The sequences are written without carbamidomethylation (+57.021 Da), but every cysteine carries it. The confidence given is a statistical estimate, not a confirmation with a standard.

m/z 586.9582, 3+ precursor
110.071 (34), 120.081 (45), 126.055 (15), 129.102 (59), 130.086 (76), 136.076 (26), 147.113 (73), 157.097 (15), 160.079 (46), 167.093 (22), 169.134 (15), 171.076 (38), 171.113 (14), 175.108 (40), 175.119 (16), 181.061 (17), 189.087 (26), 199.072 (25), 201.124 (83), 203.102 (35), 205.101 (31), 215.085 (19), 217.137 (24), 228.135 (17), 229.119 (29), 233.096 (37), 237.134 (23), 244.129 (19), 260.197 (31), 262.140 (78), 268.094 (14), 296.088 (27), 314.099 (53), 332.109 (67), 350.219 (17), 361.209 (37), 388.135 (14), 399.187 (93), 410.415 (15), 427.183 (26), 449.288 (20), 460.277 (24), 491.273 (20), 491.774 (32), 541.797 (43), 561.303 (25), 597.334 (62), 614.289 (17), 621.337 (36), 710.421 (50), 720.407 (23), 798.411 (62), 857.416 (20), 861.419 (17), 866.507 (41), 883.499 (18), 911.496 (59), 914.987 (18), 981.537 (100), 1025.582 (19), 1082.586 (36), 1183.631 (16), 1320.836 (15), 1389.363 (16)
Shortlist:
1. ESDIMTTN[Deamidated]GVIHVVDK - 0.99
Modified residues: deamidation on N8
Precursor error: +1.3 ppm
Explained intensity: 60%
Cleavages seen: 11 of 15
Source protein: Periostin (POSTN, Q15063)
Position in protein: 611-626
Neutral mass: 1757.853 Da
Marked peaks: 147.113 -> y1; 262.140 -> y2; 361.209 -> y3; 460.277 -> y4; 597.334 -> y5; 710.421 -> y6; 866.507 -> y8; 981.537 -> y9; 491.273 -> y9^2; 1082.586 -> y10; 541.797 -> y10^2; 1183.631 -> y11; 332.109 -> b3; 129.102 -> y1-18; 130.086 -> y1-17; 244.129 -> y2-18; 199.072 -> b2-18; 314.099 -> b3-18; 427.183 -> b4-18; 189.087 -> a2; 157.097 -> int GV; 175.108 -> int TT-28; 201.124 -> int DI-28; 203.102 -> int TT; 205.101 -> int MT-28; 215.085 -> int MT-18; 229.119 -> int DI; 233.096 -> int MT; 237.134 -> int HV; 350.219 -> int VIH; 449.288 -> int VIHV; 110.071 -> Imm-H

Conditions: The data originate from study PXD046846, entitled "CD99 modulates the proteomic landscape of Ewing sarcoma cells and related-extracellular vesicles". Origin (species): Homo sapiens. Experimental condition: strain: TC-71; material: extracellular vesicles from cell culture medium; health: Ewing sarcoma; medium: IMDM with 10% vesicle-depleted fetal bovine serum; time: 24 h conditioning; extract: RIPA lysate, tryptic digest. Proteins were subjected to digestion with trypsin. MS/MS acquired on Q Exactive.